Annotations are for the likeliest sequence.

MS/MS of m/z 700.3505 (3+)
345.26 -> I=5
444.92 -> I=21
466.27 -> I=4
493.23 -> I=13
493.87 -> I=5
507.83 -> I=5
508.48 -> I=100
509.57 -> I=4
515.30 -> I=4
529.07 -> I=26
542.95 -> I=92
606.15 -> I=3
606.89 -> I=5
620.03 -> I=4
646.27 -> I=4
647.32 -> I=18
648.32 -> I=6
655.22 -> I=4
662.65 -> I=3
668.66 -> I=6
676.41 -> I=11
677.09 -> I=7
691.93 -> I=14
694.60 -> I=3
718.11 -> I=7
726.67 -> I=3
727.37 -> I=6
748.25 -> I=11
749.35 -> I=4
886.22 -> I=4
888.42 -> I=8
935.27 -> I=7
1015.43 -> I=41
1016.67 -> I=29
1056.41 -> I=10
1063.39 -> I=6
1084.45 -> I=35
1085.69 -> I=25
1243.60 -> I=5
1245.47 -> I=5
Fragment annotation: y(6) at 647.32, y(7) +T at 748.25, y(10) +PGI at 1015.43, y(10)(2+) at 508.48, y(12)(2+) +PV at 606.15, b(1) +[TMT6plex]-D at 345.26, b(5) at 888.42, b(5)(2+) at 444.92, b(6)(2+) +P at 493.23, b(7) +V at 1084.45, b(7)(2+) at 542.95, b(9)(2+) +PG at 620.03, b(10)(2+) +I at 676.41, a(7) at 1056.41, p-H2O(3+) at 694.60, y(6)+i at 648.32, y(7)+i at 749.35
Peptide: [TMT6plex]-DHYQDPVPGITPSSSNR
Certainty: high, 99%
Molecular formula: C87[13C]4H140N25[15N]O31
Calculated monoisotopic mass: 2098.0282 Da
Matched intensity: 67%
Measured neutral mass: 2098.030 Da
Residues whose order the peaks leave open: H2-D5, P8-G9, P12-R17

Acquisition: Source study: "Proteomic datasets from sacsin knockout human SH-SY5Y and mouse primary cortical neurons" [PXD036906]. Species of origin: Mus musculus. The proteins were cleaved with trypsin. Dissociation method: CID. Fragment masses are of low resolution, good to about 0.5 m/z.